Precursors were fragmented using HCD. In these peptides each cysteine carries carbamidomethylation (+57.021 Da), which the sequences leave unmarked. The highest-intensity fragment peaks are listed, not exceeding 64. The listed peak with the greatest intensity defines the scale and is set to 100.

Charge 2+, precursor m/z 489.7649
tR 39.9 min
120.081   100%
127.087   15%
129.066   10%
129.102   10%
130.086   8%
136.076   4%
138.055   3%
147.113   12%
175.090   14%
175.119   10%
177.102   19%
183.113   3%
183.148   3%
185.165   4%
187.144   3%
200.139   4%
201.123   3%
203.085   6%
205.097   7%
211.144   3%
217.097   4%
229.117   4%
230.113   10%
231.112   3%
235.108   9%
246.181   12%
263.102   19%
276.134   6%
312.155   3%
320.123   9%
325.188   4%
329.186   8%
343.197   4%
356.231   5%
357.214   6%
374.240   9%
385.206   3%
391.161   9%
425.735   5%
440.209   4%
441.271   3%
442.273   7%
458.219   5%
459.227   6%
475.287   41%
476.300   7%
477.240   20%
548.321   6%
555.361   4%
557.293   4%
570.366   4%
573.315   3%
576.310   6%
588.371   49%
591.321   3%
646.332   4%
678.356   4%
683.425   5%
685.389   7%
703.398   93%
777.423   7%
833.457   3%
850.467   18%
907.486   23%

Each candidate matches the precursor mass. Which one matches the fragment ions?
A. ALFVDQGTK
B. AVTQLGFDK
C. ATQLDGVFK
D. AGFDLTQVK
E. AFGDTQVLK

Result: D, AGFDLTQVK. b and y ions matched to peaks: 2 for A, 2 for B, 2 for C, 12 for D and 6 for E.

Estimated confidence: 99%
Ions assigned:
120.081 imm. F
129.066 b2
129.102 y1-H2O
130.086 y1-NH3
147.113 y1
177.102 int GF-CO
201.123 int DL-CO
205.097 int GF
229.117 int DL
230.113 int TQ
235.108 int FD-CO
246.181 y2
263.102 int FD
276.134 b3
320.123 int GFD
343.197 y6-H2O 2+
356.231 y3-H2O
357.214 y3-NH3
374.240 y3
391.161 b4
425.735 y7 2+
475.287 y4
570.366 y5-H2O
588.371 y5
685.389 y6-H2O
703.398 y6
850.467 y7
907.486 y8